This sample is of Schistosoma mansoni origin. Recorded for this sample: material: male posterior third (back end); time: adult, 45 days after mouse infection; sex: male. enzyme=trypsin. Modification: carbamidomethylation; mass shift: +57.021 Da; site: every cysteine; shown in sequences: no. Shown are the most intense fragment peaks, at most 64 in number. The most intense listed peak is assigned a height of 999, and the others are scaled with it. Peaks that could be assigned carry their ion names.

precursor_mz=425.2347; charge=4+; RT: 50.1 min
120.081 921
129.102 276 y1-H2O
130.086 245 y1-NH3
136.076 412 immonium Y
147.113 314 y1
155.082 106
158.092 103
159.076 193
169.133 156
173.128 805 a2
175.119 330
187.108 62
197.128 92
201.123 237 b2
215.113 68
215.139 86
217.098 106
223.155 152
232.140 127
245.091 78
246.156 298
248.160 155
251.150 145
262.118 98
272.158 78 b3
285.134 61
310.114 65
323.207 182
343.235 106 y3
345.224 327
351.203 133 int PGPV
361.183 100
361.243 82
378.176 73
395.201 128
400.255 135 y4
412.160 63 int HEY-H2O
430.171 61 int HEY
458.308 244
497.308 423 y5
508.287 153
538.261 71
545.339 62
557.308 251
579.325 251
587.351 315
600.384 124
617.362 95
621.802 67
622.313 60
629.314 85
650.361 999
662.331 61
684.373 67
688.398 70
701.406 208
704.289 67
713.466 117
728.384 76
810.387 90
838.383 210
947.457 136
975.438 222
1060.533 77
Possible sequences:
#1 LSALHEYHHLPGPVK [0.90]
Molecular formula: C79H120N22O20
Calculated mass: 1696.9049 Da
Error: +2.8 ppm
Cleavages seen: 6 of 14
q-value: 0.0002
Protein: Nucleosome assembly protein (A0A5K4F8R8)
Residues: 30-44
Taxon: Schistosoma mansoni